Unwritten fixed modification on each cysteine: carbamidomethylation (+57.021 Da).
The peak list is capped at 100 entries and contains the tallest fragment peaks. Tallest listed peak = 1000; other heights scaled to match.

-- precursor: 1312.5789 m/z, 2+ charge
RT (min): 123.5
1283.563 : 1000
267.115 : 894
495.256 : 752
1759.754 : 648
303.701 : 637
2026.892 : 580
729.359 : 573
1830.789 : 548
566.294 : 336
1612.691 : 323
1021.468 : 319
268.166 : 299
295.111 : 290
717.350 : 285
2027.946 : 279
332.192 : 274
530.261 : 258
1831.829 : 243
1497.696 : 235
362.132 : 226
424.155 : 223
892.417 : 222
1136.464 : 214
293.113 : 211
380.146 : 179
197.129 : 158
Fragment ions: internal PV at 197.129 | a2 at 267.115 | internal PVA at 268.166 | internal YE at 293.113 | b2 at 295.111 | y3 at 332.192 | internal YES-H2O at 362.132 | internal YES at 380.146 | b3 at 424.155 | y4 at 495.256 | internal PVAFD at 530.261 | y5 at 566.294 | y6 at 729.359 | y7 at 892.417 | y8 at 1021.468 | y10 at 1283.563 | y12 at 1497.696 | y13 at 1612.691 | y14 at 1759.754 | y15 at 1830.789
Candidate peptides:
#1 MYESSPVAFDTIFDEYYAYGQK (firm)
Modified residues: none
Elemental formula: C122H166N24O39S
Theoretical neutral mass: 2623.1465 Da
Error: -1.2 ppm
Backbone bonds with an ion: 13 of 21
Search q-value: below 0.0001
Protein: Adenylosuccinate synthetase (purA, Q8DW14)
Protein positions: 174-195
Measured neutral mass: 2623.143 Da

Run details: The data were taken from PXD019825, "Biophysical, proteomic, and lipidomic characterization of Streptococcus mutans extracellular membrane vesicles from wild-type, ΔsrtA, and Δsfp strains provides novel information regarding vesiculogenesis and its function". This sample is of Streptococcus mutans serotype C origin. Sample conditions: material: cytoplasmic membrane; medium: Terleckyj defined medium; genotype: sfp deletion. Proteins were cut into peptides with trypsin. Acquisition was done on Q Exactive HF.